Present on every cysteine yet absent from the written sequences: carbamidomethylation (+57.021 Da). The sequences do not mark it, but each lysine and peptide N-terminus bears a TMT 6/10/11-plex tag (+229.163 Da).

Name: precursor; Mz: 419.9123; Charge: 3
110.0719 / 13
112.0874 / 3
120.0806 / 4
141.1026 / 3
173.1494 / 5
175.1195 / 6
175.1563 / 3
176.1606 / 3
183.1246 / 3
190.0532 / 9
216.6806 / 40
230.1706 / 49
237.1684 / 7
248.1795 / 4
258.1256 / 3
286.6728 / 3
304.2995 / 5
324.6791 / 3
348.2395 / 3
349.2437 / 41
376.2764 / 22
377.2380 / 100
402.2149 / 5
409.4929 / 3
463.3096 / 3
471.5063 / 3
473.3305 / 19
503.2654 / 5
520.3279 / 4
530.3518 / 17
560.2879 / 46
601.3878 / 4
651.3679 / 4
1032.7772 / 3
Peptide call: GDTGPAGPK
Confidence: 99%
Chemical formula: C49[13C]8H94N12[15N]2O17
Precursor mass error: +1.6 ppm
Intensity explained: 39%
Bond coverage: 7 of 8
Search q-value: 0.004
Protein: Collagen alpha-1(I) chain (Col1a1, P02454)
Protein's organism: Rattus norvegicus
Observed mass: 1256.715 Da
Annotated peaks: 230.1706: cleaved tag | 237.1684: y2^2+ | 376.2764: y1 | 402.2149: b2 | 473.3305: y2 | 503.2654: b3 | 530.3518: y3 | 560.2879: b4 | 601.3878: y4

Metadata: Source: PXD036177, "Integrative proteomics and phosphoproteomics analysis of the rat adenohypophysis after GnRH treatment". The sample was obtained from Rattus norvegicus. Experimental condition: material: adenohypophysis; multiplexed conditions: negative control and GnRH (gonadorelin) treated. The protein sample was treated with trypsin for digestion. Note that the data were acquired on Q Exactive HF with HCD fragmentation.